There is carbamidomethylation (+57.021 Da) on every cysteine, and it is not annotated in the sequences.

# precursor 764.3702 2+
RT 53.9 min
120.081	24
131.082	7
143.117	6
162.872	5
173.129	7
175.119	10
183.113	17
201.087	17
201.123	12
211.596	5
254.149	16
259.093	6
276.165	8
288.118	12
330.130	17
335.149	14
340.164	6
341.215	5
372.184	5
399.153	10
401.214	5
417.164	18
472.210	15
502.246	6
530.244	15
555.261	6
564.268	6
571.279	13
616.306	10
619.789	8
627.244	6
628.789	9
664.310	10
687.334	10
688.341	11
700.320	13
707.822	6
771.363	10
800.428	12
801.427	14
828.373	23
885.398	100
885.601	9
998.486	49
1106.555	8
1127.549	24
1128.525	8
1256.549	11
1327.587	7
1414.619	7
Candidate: ISAEELGGAEVHCR
Assignment confidence: probable
Calculated monoisotopic mass: 1526.7147 Da | Precursor error: +7.3 ppm | Bonds covered: 13 of 13 | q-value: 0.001 | Neutral mass: 1526.726 Da
Peaks accounted for: 885.398 [y(8)+]; 998.486 [y(9)+]; 1127.549 [y(10)+]; 828.373 [y(7)+]; 417.164 [int(SAEE)]; 183.113 [b(2)-H2O+]; 330.130 [int(AEE)]; 201.087 [int(AE)]; 254.149 [b(3)-H2O+]; 472.210 [y(3)+]; 530.244 [b(5)+]; 335.149 [y(2)+]; 571.279 [y(4)+]; 700.320 [y(5)+]; 288.118 [int(SAE)]; 201.123 [b(2)+]; 1256.549 [y(11)+]; 664.310 [y(12)++]; 771.363 [y(6)+]; 175.119 [y(1)+]; 628.789 [y(11)++]; 619.789 [y(11)-H2O++]; 173.129 [a(2)+]; 1414.619 [y(13)+]; 1327.587 [y(12)+]; 555.261 [y(10)-H2O++]; 259.093 [int(EE)]; 707.822 [y(13)++]; 564.268 [y(10)++]

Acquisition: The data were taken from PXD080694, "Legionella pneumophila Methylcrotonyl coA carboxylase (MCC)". The study covers Legionella pneumophila subsp. pneumophila and Legionella pneumophila subsp. pneumophila str. Philadelphia 1. Sample details: strain: Philadelphia 1 (ATCC 33152); extract: StrepXT affinity purification, SDS-PAGE gel band. Protease used: trypsin. The measurements were made on Orbitrap Exploris 240.